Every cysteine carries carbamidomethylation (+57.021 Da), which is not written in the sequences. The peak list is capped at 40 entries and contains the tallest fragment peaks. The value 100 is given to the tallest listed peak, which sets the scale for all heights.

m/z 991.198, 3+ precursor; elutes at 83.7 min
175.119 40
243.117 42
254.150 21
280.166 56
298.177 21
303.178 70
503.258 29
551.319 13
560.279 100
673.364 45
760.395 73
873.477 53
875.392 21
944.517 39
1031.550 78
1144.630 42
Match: SSMSPTANVLLSPLSVATALSALSLGAEQR (highly likely, 90%)
Chemical formula: C127H219N35O44S; Bonds covered: 11 of 29; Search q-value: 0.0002; Neutral mass: 2970.572 Da; Order not shown by the fragments: S1-V9, L10-A19, A27-E28
Peak assignments:
175.119 y(1)
280.166 internal LSP-H2O
298.177 internal LSP
303.178 y(2)
503.258 y(4)
560.279 y(5)
673.364 y(6)
760.395 y(7)
873.477 y(8)
875.392 b(9)
944.517 y(9)
1031.550 y(10)
1144.630 y(11)

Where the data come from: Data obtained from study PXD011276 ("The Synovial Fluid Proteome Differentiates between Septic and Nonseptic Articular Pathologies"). Sample: Equus caballus. Experimental condition: material: synovial fluid; health: osteoarthritis; extract: ProteoMiner low-abundance protein enrichment, on-bead tryptic digest. The protease here was trypsin. MS used: Q Exactive.